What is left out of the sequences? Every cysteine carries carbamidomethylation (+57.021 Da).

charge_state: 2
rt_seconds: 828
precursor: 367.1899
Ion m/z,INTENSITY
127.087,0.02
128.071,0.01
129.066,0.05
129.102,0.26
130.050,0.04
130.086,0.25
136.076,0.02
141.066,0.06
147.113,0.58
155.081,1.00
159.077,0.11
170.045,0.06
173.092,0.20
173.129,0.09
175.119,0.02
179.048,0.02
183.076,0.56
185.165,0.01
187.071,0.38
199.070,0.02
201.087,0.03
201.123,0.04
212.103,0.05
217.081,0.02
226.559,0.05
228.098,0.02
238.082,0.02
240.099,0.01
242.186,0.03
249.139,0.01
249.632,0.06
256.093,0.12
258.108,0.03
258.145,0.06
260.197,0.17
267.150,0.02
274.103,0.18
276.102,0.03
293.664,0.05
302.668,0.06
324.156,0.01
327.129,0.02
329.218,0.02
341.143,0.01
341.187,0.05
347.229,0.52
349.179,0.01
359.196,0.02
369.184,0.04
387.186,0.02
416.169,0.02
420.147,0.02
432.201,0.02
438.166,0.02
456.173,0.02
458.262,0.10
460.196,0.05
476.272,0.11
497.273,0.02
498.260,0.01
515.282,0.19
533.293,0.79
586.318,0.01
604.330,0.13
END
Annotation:
int(AG) 129.07
y1-H2O 129.10
y1-NH3 130.09
y1 147.11
int(GE-CO) 159.08
a2 173.09
int(SL-CO) 173.13
b2-H2O 183.08
int(GE) 187.07
int(ES-H2O) 199.07
b2 201.09
int(SL) 201.12
int(ES) 217.08
b3-H2O 240.10
y2-H2O 242.19
int(GES-H2O) 256.09
b3 258.11
y5-H2O++ 258.15
y2 260.20
y5++ 267.15
int(GES) 274.10
y6-H2O++ 293.66
y6++ 302.67
y3-H2O 329.22
y3 347.23
int(GESL) 387.19
b5-H2O 456.17
y4-H2O 458.26
y4 476.27
y5-H2O 515.28
y5 533.29
y6-H2O 586.32
y6 604.33
Top candidate: EAGESLK (prob. 99%)
Modifications: none | Formula: C30H52N8O13 | Theoretical neutral mass: 732.3654 Da | Mass error: -0.2 ppm | Explained intensity: 74% | Taxon: Fervidobacterium pennivorans

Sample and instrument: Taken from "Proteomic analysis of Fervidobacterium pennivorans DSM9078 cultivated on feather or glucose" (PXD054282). Biological source: Fervidobacterium pennivorans DSM 9078. Digest: trypsin. Measurements were performed with Orbitrap Exploris 480 as the instrument.